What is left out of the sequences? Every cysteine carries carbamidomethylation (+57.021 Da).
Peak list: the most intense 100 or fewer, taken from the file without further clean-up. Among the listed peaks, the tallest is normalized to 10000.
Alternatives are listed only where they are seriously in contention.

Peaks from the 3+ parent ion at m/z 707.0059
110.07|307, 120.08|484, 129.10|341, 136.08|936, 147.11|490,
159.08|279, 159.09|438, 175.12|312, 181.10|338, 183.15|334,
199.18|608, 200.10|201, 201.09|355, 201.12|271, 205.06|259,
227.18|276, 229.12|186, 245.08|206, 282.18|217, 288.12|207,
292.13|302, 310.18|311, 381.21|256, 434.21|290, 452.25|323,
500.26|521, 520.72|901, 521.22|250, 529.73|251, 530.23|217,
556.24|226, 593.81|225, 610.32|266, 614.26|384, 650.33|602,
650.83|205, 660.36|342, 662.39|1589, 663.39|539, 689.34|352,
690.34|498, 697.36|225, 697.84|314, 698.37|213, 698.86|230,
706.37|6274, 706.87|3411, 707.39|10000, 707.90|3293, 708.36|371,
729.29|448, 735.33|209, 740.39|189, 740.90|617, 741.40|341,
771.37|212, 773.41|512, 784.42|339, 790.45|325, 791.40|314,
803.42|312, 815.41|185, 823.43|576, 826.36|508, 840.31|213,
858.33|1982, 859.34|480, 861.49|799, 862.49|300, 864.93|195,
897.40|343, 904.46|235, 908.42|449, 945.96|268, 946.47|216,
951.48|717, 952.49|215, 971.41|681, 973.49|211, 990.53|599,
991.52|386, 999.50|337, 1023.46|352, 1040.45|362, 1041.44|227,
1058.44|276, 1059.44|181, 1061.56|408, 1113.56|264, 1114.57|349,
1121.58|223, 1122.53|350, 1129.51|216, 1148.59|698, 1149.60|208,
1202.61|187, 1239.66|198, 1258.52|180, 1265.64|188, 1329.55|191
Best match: HYSPEDELSAEAQPIAAYK
Posterior probability: 99%
Modifications: none; Molecular formula: C94H139N23O33; Matched intensity: 31%; Cleavages seen: 13 of 18; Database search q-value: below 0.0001; Precursor neutral mass: 2117.996 Da; Residues the ladder does not order: H1-E5, P14-I15
Interpreted peaks:
110.07 → immonium H
129.10 → y1-H2O
136.08 → immonium Y
147.11 → y1
159.08 → internal SA
200.10 → internal AQ
201.09 → internal AE
201.12 → internal LS
245.08 → internal ED
282.18 → internal PIA
288.12 → internal SAE
310.18 → y2
381.21 → y3
452.25 → y4
520.72 → b9-H2O++
521.22 → b9-H2O++ isotope
529.73 → b9++
530.23 → b9++ isotope
556.24 → b10-H2O++
614.26 → b5
662.39 → y6
663.39 → y6 isotope
729.29 → b6
773.41 → y7-NH3
790.45 → y7
840.31 → b7-H2O
858.33 → b7
859.34 → b7 isotope
861.49 → y8
862.49 → y8 isotope
971.41 → b8
973.49 → y9-NH3
990.53 → y9
1040.45 → b9-H2O
1041.44 → b9-H2O isotope
1058.44 → b9
1059.44 → b9 isotope
1061.56 → y10
1148.59 → y11
1149.60 → y11 isotope
1258.52 → b11
1329.55 → b12

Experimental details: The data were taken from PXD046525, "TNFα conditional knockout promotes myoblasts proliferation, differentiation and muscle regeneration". Sample: Mus musculus. Sample details: material: primary myoblasts; genotype: floxed control (Tnf flox); time: 2 days differentiation; extract: cytoplasmic protein fraction. Cleaved with trypsin. Fragmentation by HCD; spectra measured on Orbitrap Exploris 480.